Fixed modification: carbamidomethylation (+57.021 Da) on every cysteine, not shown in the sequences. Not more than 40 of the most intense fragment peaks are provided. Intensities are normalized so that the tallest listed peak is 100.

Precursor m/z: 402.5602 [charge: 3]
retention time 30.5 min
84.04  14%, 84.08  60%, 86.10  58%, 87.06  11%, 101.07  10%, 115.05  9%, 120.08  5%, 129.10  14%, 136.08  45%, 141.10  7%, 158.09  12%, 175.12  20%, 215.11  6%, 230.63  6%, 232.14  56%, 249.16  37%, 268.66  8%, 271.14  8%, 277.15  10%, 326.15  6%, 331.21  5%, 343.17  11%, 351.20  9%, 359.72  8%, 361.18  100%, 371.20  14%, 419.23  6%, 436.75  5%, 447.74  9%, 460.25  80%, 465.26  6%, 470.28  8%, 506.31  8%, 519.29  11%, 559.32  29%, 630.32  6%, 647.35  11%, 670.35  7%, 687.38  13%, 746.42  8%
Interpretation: LYK[+114.0429]QVVEGR (0.99)
Modifications: a diglycine remnant of ubiquitin on K3
Theoretical neutral mass: 1204.6564 Da
Protein: ADP-ribosylation factor-binding protein GGA2 (Gga2, Q6P5E6)
Position in protein: 311-319
Precursor neutral mass: 1204.659 Da
Residues the ladder does not order: L1-Y2
What each peak is: 84.04 Imm-E-H2O, 86.10 Imm-L/I, 101.07 Imm-Q, 136.08 Imm-Y, 158.09 y1-NH3, 175.12 y1, 215.11 y2-NH3, 230.63 y4(2+), 232.14 y2, 249.16 a2, 277.15 b2, 343.17 y3-H2O, 361.18 y3, 371.20 int(K[+114.0429]Q), 460.25 y4, 465.26 y7(2+), 519.29 b3, 559.32 y5, 630.32 b4-NH3, 647.35 b4, 670.35 y6-NH3, 687.38 y6, 746.42 b5

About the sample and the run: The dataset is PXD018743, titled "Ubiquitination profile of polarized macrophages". Species sampled: Mus musculus. The sample: material: macrophages; treatment: vehicle (PBS); extract: K-ε-GG ubiquitin remnant peptide enrichment. Protein cleavage by trypsin. The instrument in this experiment was Q Exactive; ions were fragmented by HCD.